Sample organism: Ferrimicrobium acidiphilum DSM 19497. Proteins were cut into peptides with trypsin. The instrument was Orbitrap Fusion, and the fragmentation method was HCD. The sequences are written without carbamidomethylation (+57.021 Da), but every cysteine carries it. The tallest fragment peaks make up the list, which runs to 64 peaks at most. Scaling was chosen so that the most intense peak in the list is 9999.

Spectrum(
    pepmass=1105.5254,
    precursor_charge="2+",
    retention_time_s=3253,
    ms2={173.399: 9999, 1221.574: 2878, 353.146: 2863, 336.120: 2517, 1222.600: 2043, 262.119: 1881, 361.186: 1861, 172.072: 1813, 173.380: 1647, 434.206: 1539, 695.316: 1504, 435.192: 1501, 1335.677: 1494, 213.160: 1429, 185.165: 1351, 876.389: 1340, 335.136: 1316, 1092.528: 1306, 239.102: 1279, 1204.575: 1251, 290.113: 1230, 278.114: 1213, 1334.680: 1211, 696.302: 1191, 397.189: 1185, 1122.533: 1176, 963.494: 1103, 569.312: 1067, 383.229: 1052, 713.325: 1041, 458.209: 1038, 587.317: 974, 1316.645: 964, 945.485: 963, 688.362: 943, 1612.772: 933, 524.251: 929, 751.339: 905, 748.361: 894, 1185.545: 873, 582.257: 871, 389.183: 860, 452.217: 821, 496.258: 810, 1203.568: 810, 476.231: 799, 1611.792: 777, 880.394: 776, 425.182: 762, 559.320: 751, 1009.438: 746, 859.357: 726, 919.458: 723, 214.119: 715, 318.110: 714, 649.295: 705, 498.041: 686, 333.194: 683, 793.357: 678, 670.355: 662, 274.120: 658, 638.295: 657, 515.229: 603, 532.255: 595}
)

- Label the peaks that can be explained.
  239.102,y2
353.146,y3
452.217,y4
713.325,y7
876.389,y8
213.160,b2
587.317,b5
688.362,b6
963.494,b8
1092.528,b9
1221.574,b10
1334.680,b11
1611.792,b14
335.136,y3-H2O
336.120,y3-NH3
434.206,y4-H2O
435.192,y4-NH3
582.257,y5-NH3
696.302,y7-NH3
859.357,y8-NH3
383.229,b4-H2O
569.312,b5-H2O
670.355,b6-H2O
945.485,b8-H2O
1203.568,b10-H2O
1204.575,b10-NH3
1316.645,b11-H2O
185.165,a2
559.320,a5
172.072,int. NG
214.119,int. VN
262.119,int. GGF
274.120,int. SW
278.114,int. YGG
361.186,int. FVN
425.182,int. YGGF
1335.677,b11 M+1

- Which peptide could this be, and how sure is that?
  1) LVTSWTQFEELYGGFVNGY	very high

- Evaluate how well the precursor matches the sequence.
  The calculated m/z comes out at 1105.5257, for an error of -0.2 ppm.

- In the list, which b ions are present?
  b2, b5, b6, b8, b9, b10, b11 and b14.

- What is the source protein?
  Phage tail sheath protein (FEAC_28460, A0A0D8FR14), residues 53 to 71.

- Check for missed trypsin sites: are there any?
  None.